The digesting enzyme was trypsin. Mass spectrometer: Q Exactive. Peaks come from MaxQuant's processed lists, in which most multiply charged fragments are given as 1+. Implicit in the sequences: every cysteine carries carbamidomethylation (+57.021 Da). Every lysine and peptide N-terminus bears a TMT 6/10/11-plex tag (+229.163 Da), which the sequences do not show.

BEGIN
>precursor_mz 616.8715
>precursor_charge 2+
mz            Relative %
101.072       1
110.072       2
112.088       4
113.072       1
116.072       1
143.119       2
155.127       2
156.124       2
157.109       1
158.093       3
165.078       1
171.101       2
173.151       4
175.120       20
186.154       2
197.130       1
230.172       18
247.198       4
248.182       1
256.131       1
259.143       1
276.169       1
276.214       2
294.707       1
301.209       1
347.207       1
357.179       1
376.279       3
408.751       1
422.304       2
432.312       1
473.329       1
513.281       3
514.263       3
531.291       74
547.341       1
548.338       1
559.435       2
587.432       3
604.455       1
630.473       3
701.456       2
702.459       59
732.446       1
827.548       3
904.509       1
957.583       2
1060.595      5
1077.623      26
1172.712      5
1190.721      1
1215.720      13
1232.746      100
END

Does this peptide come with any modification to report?
Negative.

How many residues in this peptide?
Its length is 7 residues.

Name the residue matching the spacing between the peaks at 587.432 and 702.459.
The step is 115.027; aspartate (D) has residue mass 115.027 and matches it.

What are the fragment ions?
mz,ion
175.120,y1
276.169,y2
347.207,y3
531.291,y5
587.432,b1
702.459,b2
957.583,b5
157.109,y1-H2O
158.093,y1-NH3
259.143,y2-NH3
513.281,y5-H2O
514.263,y5-NH3
559.435,a1
1232.746,prec
256.131,internal PSA
357.179,internal PSAT
112.088,imm R-NH3
230.172,intact tag

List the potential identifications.
KDPSATR
Posterior probability: 0.95
Lower-ranked matches: n/a